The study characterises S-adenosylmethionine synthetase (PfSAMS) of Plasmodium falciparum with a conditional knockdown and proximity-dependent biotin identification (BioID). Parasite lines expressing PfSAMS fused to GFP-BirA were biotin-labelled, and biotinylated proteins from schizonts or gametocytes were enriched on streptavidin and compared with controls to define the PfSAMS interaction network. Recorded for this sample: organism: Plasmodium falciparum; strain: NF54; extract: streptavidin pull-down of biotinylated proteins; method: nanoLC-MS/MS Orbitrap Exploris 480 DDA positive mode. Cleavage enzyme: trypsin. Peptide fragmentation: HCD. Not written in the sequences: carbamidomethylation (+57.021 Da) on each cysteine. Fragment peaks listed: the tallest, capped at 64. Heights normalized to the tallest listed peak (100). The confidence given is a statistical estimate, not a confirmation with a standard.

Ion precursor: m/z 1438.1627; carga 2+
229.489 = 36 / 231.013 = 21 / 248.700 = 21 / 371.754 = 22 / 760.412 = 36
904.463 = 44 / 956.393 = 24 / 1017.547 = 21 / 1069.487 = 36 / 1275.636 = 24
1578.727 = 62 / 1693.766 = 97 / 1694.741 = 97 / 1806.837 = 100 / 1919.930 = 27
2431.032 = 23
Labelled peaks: 1806.84 -> y16, 1693.77 -> y15, 1578.73 -> y14, 904.46 -> y8, 760.41 -> y6, 1069.49 -> b9, 1919.93 -> y17, 956.39 -> b8, 1275.64 -> y11, 1017.55 -> y9
Best candidate: YGESYLDQILN[+0.9840]GMDEELGSLEELEK (good)
Molecular formula: C124H191N27O49S; Precursor error: +3.6 ppm; Intensity explained: 68%; Precursor neutral mass: 2874.311 Da; Residues the ladder does not order: Y1-Q8, G12-D14, G18-S19, L20-K25